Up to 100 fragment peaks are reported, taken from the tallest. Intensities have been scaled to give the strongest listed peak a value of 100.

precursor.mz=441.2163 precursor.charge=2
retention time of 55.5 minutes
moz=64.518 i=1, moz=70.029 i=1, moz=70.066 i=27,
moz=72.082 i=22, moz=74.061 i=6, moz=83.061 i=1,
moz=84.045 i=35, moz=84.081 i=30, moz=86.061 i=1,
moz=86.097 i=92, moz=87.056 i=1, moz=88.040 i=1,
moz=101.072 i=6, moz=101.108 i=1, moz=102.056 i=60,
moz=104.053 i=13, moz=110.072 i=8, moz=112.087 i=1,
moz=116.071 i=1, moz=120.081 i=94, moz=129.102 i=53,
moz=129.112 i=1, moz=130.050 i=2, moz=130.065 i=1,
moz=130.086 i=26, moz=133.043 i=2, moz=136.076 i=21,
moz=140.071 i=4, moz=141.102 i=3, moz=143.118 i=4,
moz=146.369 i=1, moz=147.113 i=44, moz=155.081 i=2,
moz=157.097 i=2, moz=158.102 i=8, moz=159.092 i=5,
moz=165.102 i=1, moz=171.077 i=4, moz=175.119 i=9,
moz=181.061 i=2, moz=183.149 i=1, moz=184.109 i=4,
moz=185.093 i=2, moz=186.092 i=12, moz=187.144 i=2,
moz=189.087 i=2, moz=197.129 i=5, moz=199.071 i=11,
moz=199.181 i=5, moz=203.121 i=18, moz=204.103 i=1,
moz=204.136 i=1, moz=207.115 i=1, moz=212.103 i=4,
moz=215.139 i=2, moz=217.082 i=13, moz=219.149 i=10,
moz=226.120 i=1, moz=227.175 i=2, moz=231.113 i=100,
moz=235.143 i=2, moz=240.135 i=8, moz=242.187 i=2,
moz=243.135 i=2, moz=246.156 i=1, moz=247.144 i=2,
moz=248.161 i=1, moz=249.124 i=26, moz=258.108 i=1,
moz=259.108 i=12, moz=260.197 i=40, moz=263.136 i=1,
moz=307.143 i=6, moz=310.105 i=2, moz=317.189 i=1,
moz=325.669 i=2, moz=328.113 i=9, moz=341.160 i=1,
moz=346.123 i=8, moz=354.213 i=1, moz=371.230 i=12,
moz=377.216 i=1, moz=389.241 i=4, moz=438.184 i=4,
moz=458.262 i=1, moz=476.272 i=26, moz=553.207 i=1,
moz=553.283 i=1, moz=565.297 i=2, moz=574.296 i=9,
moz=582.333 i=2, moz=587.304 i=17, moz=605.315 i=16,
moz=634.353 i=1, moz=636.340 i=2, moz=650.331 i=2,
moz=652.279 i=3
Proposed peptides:
  EFESELK (confidence 90%)
  EFESEIK (confidence 5%)
I/L variants: identical fragment masses.
Formula: C39H60N8O15; Calculated monoisotopic mass: 880.4178 Da; Error: +0.3 ppm; Cleavages seen: 5 of 6; Measured neutral mass: 880.418 Da
Fragment ions, taking the likeliest candidate: 147.11 is y1, 260.20 is y2, 389.24 is y3, 476.27 is y4, 605.32 is y5, 129.10 is y1-H2O, 130.09 is y1-NH3, 242.19 is y2-H2O, 371.23 is y3-H2O, 458.26 is y4-H2O, 587.30 is y5-H2O, 259.11 is b2-H2O, 102.06 is a1, 249.12 is a2, 189.09 is internal ES-CO, 199.07 is internal ES-H2O, 215.14 is internal EL-CO, 217.08 is internal ES, 243.14 is internal EL, 328.11 is internal ESE-H2O, 346.12 is internal ESE, 84.05 is imm. E-H2O, 84.08 is imm. K-NH3, 86.10 is imm. L/I, 101.11 is imm. K, 120.08 is imm. F

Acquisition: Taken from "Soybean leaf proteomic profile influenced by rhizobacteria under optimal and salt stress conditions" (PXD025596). Organism: Glycine max. The sample: material: leaf; setting: growth chamber, vermiculite; time: 28 days after planting. Digestion was done with trypsin. Instrument for these spectra: Q Exactive HF.